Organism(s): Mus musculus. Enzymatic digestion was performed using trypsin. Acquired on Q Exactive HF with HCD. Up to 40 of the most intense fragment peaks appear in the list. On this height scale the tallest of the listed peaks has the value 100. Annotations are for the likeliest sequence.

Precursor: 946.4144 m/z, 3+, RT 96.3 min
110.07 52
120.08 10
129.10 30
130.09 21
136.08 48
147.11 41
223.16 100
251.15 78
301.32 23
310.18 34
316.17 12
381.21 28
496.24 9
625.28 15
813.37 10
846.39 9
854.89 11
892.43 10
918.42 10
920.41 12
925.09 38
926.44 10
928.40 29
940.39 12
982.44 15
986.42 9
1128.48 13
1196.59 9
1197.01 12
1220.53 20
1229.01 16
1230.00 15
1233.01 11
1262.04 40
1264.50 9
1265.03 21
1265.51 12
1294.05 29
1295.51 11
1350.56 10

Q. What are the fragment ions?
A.
147.11,y1+ +K
310.18,y2+ +Y
381.21,y3+ +A
496.24,y4+ +D
625.28,y5+ +E
928.40,y14++
1220.53,y20++
1294.05,y21++ +M(+15.99)
1350.56,y22++ +I
251.15,b2+ +HI
982.44,b9+
854.89,b14++
920.41,b15++ +M
1229.01,b20++
129.10,y1-H2O+
130.09,y1-NH3+
1262.04,y21-CH4SO++
1128.48,b10-NH3+
846.39,b14-NH3++
223.16,a2+
940.39,precursor-H2O+++
110.07,immonium H
136.08,immonium Y

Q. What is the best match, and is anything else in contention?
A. HIM(+15.99)GQNVADYMRYLMEEDEDAYK (almost certain)

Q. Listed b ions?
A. b2, b9, b14, b15 and b20.

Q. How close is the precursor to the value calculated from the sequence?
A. Taking 946.4120 as the calculated m/z, the error equals +2.5 ppm.

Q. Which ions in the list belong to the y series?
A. y1, y2, y3, y4, y5, y14, y20, y21 and y22.